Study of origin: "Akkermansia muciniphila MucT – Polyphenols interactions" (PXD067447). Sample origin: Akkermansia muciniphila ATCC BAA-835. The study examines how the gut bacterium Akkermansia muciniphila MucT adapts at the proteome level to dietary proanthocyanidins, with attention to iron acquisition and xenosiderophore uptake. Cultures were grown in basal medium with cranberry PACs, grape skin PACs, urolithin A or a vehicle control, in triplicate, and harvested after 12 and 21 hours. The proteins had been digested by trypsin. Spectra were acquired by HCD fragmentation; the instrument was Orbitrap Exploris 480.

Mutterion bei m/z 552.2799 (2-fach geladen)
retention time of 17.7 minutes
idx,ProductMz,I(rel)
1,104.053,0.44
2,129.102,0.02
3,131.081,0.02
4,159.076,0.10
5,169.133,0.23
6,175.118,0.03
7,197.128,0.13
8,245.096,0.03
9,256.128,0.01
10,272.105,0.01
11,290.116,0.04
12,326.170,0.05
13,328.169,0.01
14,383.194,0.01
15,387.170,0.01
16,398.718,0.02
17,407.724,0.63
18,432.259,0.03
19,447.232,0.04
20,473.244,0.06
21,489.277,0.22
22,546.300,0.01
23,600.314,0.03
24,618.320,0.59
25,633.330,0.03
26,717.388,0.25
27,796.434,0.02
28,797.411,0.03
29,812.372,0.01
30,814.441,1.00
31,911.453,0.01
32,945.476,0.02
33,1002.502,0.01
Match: TGMPVEGGSLR
Posterior probability: 99%
Molecular formula: C45H78N14O16S | Monoisotopic mass: 1102.5441 Da | Mass error: +1.0 ppm | Protein: Alpha-2-macroglobulin domain protein (Amuc_1565, B2ULJ9) | Organism: Akkermansia muciniphila | Precursor neutral mass: 1102.545 Da | Stretches of unproven order: G8-L10
Peak assignments: y1 175.118, y4 432.259, y5 489.277, y6 618.320, y7 717.388, y8 814.441, y8^2 407.724, y9 945.476, y9^2 473.244, y10 1002.502, b2 159.076, b3 290.116, b4 387.170, y6-18 600.314, y8-18 796.434, y8-17 797.411, y8-18^2 398.718, b3-18 272.105, a2 131.081, internal PV-28 169.133, internal PV 197.128, internal PVE 326.170, internal MPV 328.169, internal PVEG 383.194, imm. M 104.053
Likely interfering peptide: EKPQEAEVISVGTGGR (3+), giving y5 447.232, y6 546.300, y7 633.330, b7 812.372